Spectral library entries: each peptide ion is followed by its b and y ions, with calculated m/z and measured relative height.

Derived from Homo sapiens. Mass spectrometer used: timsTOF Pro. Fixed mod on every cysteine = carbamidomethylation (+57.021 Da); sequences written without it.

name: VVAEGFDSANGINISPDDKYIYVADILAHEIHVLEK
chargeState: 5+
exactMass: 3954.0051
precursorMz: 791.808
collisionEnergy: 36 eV
ms2:
  - [199.144, 652, "b2"]
  - [270.181, 387, "b3"]
  - [276.155, 326, "y2"]
  - [389.239, 683, "y3"]
  - [399.224, 408, "b4"]
  - [434.250, 112, "y7++"]
  - [456.245, 275, "b5"]
  - [488.308, 459, "y4"]
  - [502.780, 408, "y8++"]
  - [538.298, 235, "y9++"]
  - [594.840, 816, "y10++"]
  - [603.314, 377, "b6"]
  - [625.367, 214, "y5"]
  - [651.382, 265, "y11++"]
  - [708.896, 805, "y12++"]
  - [718.341, 265, "b7"]
  - [738.451, 357, "y6"]
  - [744.414, 999, "y13++"]
  - [793.949, 235, "y14++"]
  - [805.373, 224, "b8"]
  - [867.493, 591, "y7"]
  - [875.480, 489, "y15++"]
  - [876.410, 377, "b9"]
  - [932.022, 449, "y16++"]
  - [990.453, 652, "b10"]
  - [1004.552, 204, "y8"]
  - [1013.554, 306, "y17++"]
  - [1047.474, 540, "b11"]
  - [1075.589, 326, "y9"]
  - [1103.537, 214, "b21++"]
  - [1135.115, 357, "y19++"]
  - [1160.558, 112, "b12"]
  - [1188.674, 326, "y10"]
  - [1241.155, 387, "y21++"]
  - [1284.671, 367, "y22++"]
  - [1398.234, 560, "y24++"]

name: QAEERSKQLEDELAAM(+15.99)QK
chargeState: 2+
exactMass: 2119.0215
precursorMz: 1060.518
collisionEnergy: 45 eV
ms2:
  - [275.171, 136, "y2"]
  - [329.146, 407, "b3"]
  - [806.408, 271, "y7"]
  - [829.416, 493, "b7"]
  - [1050.477, 999, "y9"]

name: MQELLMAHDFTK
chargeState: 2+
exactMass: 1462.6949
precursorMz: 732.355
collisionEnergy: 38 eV
ms2:
  - [248.160, 348, "y2"]
  - [260.106, 810, "b2"]
  - [389.149, 999, "b3"]
  - [395.229, 155, "y3"]
  - [502.233, 600, "b4"]
  - [510.256, 651, "y4"]
  - [615.317, 210, "b5"]
  - [647.315, 621, "y5"]
  - [718.352, 609, "y6"]
  - [746.358, 105, "b6"]
  - [817.395, 227, "b7"]
  - [849.392, 739, "y7"]
  - [954.454, 176, "b8"]
  - [962.476, 588, "y8"]
  - [1069.480, 97, "b9"]
  - [1075.560, 504, "y9"]
  - [1204.603, 340, "y10"]
  - [1317.597, 42, "b11"]
  - [1332.662, 323, "y11"]

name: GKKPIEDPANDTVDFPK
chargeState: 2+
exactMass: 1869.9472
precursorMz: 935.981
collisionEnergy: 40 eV
ms2:
  - [244.166, 666, "y2"]
  - [314.219, 999, "b3"]
  - [391.234, 743, "y3"]
  - [411.271, 478, "b4"]
  - [506.261, 384, "y4"]
  - [524.355, 427, "b5"]
  - [605.329, 222, "y5"]
  - [653.398, 640, "b6"]
  - [706.377, 683, "y6"]
  - [768.425, 495, "b7"]
  - [821.404, 393, "y7"]
  - [935.447, 94, "y8"]
  - [936.515, 85, "b9"]
  - [1103.537, 196, "y10"]
  - [1165.585, 171, "b11"]
  - [1218.564, 213, "y11"]
  - [1266.632, 94, "b12"]
  - [1460.690, 94, "y13"]
  - [1557.743, 529, "y14"]
  - [1627.796, 393, "b15"]

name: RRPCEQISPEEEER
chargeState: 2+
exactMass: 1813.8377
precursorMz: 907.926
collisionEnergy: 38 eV
ms2:
  - [304.162, 999, "y2"]
  - [562.247, 210, "y4"]
  - [570.293, 754, "b4"]
  - [788.342, 210, "y6"]
  - [1640.733, 193, "b13"]

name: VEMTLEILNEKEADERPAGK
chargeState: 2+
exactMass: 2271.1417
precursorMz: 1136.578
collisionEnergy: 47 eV
ms2:
  - [360.159, 430, "b3"]
  - [372.224, 402, "y4"]
  - [461.206, 819, "b4"]
  - [574.291, 777, "b5"]
  - [657.368, 999, "y6"]
  - [703.333, 444, "b6"]
  - [816.417, 139, "b7"]
  - [843.432, 416, "y8"]
  - [1343.655, 291, "y12"]
  - [1429.724, 291, "b12"]
  - [1456.739, 361, "y13"]
  - [1615.788, 291, "b14"]

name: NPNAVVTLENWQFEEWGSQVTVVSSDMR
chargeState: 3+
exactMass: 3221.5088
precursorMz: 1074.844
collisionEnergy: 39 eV
ms2:
  - [306.159, 672, "y2"]
  - [397.183, 203, "b4"]
  - [421.186, 521, "y3"]
  - [496.251, 300, "b5"]
  - [508.218, 212, "y4"]
  - [595.250, 999, "y5"]
  - [595.320, 521, "b6"]
  - [604.801, 469, "y11++"]
  - [694.319, 583, "y6"]
  - [696.367, 195, "b7"]
  - [809.452, 203, "b8"]
  - [894.435, 97, "y8"]
  - [938.494, 177, "b9"]
  - [1265.615, 195, "y12"]
  - [1364.140, 97, "y23++"]

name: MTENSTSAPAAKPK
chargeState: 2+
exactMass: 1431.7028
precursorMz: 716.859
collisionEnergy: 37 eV
ms2:
  - [233.095, 195, "b2"]
  - [244.166, 624, "y2"]
  - [362.138, 147, "b3"]
  - [372.261, 402, "y3"]
  - [443.298, 217, "y4"]
  - [476.181, 206, "b4"]
  - [514.335, 136, "y5"]
  - [563.213, 364, "b5"]
  - [611.388, 999, "y6"]
  - [664.261, 174, "b6"]
  - [682.425, 310, "y7"]
  - [751.293, 299, "b7"]
  - [769.457, 407, "y8"]
  - [822.330, 418, "b8"]
  - [870.504, 271, "y9"]
  - [957.536, 168, "y10"]
  - [1061.457, 157, "b11"]
  - [1071.579, 152, "y11"]
  - [1200.622, 266, "y12"]
  - [1301.670, 54, "y13"]

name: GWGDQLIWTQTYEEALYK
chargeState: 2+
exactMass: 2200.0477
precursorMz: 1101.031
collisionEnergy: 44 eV
ms2:
  - [244.108, 72, "b2"]
  - [310.176, 690, "y2"]
  - [416.156, 79, "b4"]
  - [423.260, 208, "y3"]
  - [494.297, 410, "y4"]
  - [544.215, 216, "b5"]
  - [623.340, 244, "y5"]
  - [657.299, 661, "b6"]
  - [752.383, 273, "y6"]
  - [770.383, 999, "b7"]
  - [915.446, 302, "y7"]
  - [956.462, 266, "b8"]
  - [1016.494, 72, "y8"]
  - [1057.510, 72, "b9"]
  - [1144.552, 158, "y9"]
  - [1185.569, 101, "b10"]
  - [1245.600, 352, "y10"]
  - [1286.616, 158, "b11"]
  - [1431.679, 180, "y11"]
  - [1544.763, 72, "y12"]
  - [1657.847, 208, "y13"]

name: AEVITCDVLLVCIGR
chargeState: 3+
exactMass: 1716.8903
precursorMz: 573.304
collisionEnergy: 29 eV
ms2:
  - [253.131, 198, "y4++"]
  - [300.155, 567, "b3"]
  - [345.224, 477, "y3"]
  - [359.207, 567, "y6++"]
  - [413.239, 189, "b4"]
  - [505.255, 999, "y4"]
  - [514.287, 189, "b5"]
  - [604.324, 585, "y5"]
  - [717.408, 423, "y6"]
  - [789.345, 567, "b7"]
  - [830.492, 342, "y7"]
  - [888.413, 279, "b8"]
  - [929.560, 306, "y8"]
  - [1044.587, 531, "y9"]
  - [1305.665, 189, "y11"]

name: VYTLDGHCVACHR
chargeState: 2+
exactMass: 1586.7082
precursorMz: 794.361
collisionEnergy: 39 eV
ms2:
  - [263.139, 276, "b2"]
  - [364.187, 758, "b3"]
  - [472.209, 562, "y3"]
  - [543.246, 999, "y4"]
  - [592.298, 126, "b5"]
  - [642.314, 276, "y5"]
  - [649.319, 115, "b6"]
  - [786.378, 459, "b7"]
  - [802.345, 287, "y6"]
  - [939.404, 368, "y7"]
  - [946.409, 562, "b8"]
  - [996.425, 551, "y8"]
  - [1045.477, 448, "b9"]
  - [1111.452, 551, "y9"]
  - [1224.536, 138, "y10"]

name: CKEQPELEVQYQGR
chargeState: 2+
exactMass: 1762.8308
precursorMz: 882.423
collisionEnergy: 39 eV
ms2:
  - [232.140, 382, "y2"]
  - [289.133, 506, "b2"]
  - [360.199, 691, "y3"]
  - [418.175, 395, "b3"]
  - [523.262, 641, "y4"]
  - [546.234, 999, "b4"]
  - [651.321, 345, "y5"]
  - [772.329, 296, "b6"]
  - [879.432, 666, "y7"]
  - [885.413, 136, "b7"]
  - [992.516, 358, "y8"]
  - [1014.456, 715, "b8"]
  - [1121.559, 555, "y9"]
  - [1218.611, 259, "y10"]
  - [1404.646, 592, "b11"]

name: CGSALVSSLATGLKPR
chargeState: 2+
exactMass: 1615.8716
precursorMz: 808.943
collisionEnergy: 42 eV
ms2:
  - [218.059, 168, "b2"]
  - [272.172, 424, "y2"]
  - [305.091, 360, "b3"]
  - [376.129, 999, "b4"]
  - [400.267, 775, "y3"]
  - [489.213, 903, "b5"]
  - [513.351, 480, "y4"]
  - [570.372, 408, "y5"]
  - [588.281, 344, "b6"]
  - [671.420, 543, "y6"]
  - [675.313, 456, "b7"]
  - [742.457, 392, "y7"]
  - [762.345, 232, "b8"]
  - [855.541, 360, "y8"]
  - [875.429, 184, "b9"]
  - [942.573, 464, "y9"]
  - [946.466, 184, "b10"]
  - [1029.605, 488, "y10"]
  - [1128.674, 488, "y11"]
  - [1241.758, 200, "y12"]
  - [1312.795, 312, "y13"]
  - [1399.827, 80, "y14"]
  - [1442.767, 184, "b15"]